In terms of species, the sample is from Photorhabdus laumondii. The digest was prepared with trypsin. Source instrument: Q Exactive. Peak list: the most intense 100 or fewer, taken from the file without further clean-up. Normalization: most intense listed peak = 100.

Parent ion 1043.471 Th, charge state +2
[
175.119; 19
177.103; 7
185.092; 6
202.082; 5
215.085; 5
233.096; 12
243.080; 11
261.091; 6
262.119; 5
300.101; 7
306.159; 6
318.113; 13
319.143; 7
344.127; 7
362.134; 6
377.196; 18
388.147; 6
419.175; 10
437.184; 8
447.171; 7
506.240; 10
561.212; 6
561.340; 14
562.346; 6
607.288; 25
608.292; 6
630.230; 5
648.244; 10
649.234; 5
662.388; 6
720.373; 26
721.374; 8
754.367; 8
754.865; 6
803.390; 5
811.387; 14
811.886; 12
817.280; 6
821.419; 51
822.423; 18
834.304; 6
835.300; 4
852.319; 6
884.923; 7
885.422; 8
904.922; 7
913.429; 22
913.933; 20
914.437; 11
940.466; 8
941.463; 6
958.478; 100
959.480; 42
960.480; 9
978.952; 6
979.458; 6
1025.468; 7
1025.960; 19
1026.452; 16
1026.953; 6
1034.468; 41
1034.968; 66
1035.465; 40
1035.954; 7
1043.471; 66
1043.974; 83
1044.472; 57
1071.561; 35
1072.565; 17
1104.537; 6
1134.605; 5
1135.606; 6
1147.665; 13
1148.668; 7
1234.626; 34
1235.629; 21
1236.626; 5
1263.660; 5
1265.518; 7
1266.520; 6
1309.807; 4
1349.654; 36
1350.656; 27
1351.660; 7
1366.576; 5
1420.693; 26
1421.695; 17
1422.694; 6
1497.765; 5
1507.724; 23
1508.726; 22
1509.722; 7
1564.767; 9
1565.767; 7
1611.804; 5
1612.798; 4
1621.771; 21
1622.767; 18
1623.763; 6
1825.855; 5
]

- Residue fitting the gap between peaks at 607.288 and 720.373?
  The two peaks differ by 113.085; this matches leucine or isoleucine (L/I), residue mass 113.084.

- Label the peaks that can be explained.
  175.12 y1 +R, 306.16 y2 +M, 377.20 y3 +A, 506.24 y4 +E, 607.29 y5 +T, 720.37 y6 +L, 821.42 y7 +T, 958.48 y8 +H, 1071.56 y9 +I, 1234.63 y10 +Y, 1349.65 y11 +D, 1420.69 y12 +A, 1507.72 y13 +S, 754.37 y13²⁺, 1621.77 y14 +N, 811.39 y14²⁺, 884.92 y15²⁺ +F, 1825.86 y16 +G, 913.43 y16²⁺, 978.95 y17²⁺ +M, 261.09 b2 +EM, 318.11 b3 +G, 852.32 b8, 1265.52 b11 +YIH, 1366.58 b12 +T, 940.47 y8-H2O, 904.92 y16-NH3²⁺, 243.08 b2-H2O, 300.10 b3-H2O, 447.17 b4-H2O, 561.21 b5-H2O, 648.24 b6-H2O, 649.23 b6-NH3, 834.30 b8-H2O, 233.10 a2, 1034.47 p-H2O²⁺, 1034.97 p-NH3²⁺, 1043.47 p²⁺, 202.08 int NS, 262.12 int FN, 319.14 int GFN, 388.15 int NSAD, 608.29 y5 13C, 721.37 y6 13C, 754.87 y13²⁺ 13C, 811.89 y14²⁺ 13C, 822.42 y7 13C, 835.30 b8-H2O 13C, 885.42 y15²⁺ 13C, 913.93 y16²⁺ 13C, 914.44 y16²⁺ 13C2, 941.46 y8-H2O 13C, 959.48 y8 13C, 960.48 y8 13C2, 979.46 y17²⁺ 13C, 1035.47 p-NH3²⁺ 13C, 1035.95 p-NH3²⁺ 13C2, 1043.97 p²⁺ 13C, 1044.47 p²⁺ 13C2, 1072.57 y9 13C, 1235.63 y10 13C, 1236.63 y10 13C2, 1266.52 b11 13C, 1350.66 y11 13C, 1351.66 y11 13C2, 1421.70 y12 13C, 1422.69 y12 13C2, 1508.73 y13 13C, 1509.72 y13 13C2, 1622.77 y14 13C, 1623.76 y14 13C2

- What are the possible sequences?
  * EMGFNSADYIHTLTEAMR (prob. 99%)